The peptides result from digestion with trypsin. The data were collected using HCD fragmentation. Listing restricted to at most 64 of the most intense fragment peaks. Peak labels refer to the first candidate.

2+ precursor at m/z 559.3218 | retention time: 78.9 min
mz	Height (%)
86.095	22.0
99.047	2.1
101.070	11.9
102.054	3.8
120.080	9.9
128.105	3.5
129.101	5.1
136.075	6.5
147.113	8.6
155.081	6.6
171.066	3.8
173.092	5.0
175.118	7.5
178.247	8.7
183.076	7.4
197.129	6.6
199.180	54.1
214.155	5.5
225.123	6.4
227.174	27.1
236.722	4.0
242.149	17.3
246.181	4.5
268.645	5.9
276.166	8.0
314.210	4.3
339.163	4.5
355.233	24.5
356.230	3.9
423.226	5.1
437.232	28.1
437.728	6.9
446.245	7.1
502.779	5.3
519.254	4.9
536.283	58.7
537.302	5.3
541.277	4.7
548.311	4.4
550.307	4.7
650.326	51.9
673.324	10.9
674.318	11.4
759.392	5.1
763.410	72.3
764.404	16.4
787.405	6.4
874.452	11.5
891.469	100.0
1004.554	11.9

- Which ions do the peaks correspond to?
  imm L/I: 86.095
imm Q: 101.070
imm Y: 136.075
y1: 175.118
a2: 199.180
internal LQ-CO: 214.155
b2: 227.174
internal LQ: 242.149
y4 2+: 268.645
y2: 276.166
b3: 355.233
y7-H2O 2+: 437.232
y7-NH3 2+: 437.728
y8 2+: 502.779
y4-NH3: 519.254
y4: 536.283
y5: 650.326
y6: 763.410
y7-NH3: 874.452
y7: 891.469
y8: 1004.554

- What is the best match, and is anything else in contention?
  ILQLNPYTR
Chance of being right: 99%

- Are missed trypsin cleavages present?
  Count: 0.

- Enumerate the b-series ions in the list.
  b2 and b3.